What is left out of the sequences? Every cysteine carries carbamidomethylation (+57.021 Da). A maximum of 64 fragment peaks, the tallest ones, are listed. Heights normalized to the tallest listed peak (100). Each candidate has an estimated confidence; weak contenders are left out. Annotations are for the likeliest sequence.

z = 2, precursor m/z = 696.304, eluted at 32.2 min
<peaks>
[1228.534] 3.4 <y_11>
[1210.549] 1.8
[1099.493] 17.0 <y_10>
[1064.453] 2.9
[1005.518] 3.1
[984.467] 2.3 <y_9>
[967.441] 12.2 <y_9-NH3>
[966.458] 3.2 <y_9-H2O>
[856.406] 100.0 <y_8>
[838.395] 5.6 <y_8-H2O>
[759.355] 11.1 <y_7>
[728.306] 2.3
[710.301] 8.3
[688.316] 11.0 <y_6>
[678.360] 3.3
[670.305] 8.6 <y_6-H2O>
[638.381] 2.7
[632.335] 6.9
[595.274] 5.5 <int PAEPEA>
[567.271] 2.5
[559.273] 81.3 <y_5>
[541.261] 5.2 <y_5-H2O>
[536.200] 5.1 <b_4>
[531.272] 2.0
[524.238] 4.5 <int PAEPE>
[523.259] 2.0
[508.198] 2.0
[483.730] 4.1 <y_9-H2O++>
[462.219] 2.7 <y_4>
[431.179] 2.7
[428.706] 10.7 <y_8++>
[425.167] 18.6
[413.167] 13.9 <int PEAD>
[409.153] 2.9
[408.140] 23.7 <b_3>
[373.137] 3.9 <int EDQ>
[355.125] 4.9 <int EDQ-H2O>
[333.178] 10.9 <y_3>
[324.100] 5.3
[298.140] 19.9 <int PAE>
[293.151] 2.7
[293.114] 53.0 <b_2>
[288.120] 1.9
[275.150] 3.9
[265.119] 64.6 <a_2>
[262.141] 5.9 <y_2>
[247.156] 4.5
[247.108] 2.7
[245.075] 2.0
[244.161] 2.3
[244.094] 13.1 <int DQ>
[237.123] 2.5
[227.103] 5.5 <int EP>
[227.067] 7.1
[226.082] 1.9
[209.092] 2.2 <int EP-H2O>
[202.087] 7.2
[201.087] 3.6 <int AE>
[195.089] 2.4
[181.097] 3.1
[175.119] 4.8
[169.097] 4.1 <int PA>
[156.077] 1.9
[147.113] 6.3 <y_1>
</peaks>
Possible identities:
#1 YEDQPAEPEADK - almost certain
Chemical formula: C59H86N14O25 | Matched intensity: 81% | Backbone bonds with an ion: 11 of 11 | Protein match: Presenilin-like signal peptide peptidase (693088, Q2F650) | Location: 349-360 | Protein's organism: Bombyx mori

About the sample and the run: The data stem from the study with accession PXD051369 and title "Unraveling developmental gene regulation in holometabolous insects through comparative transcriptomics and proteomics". In terms of species, the sample is from Bombyx mori. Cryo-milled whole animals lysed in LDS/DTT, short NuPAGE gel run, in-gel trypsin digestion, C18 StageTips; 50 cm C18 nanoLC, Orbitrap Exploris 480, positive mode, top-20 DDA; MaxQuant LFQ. Sample details: material: whole animal; time: pupa, day 3 post-pupation; stage: pupa. Digestion: trypsin. Spectra from Orbitrap Exploris 480, fragmentation method HCD.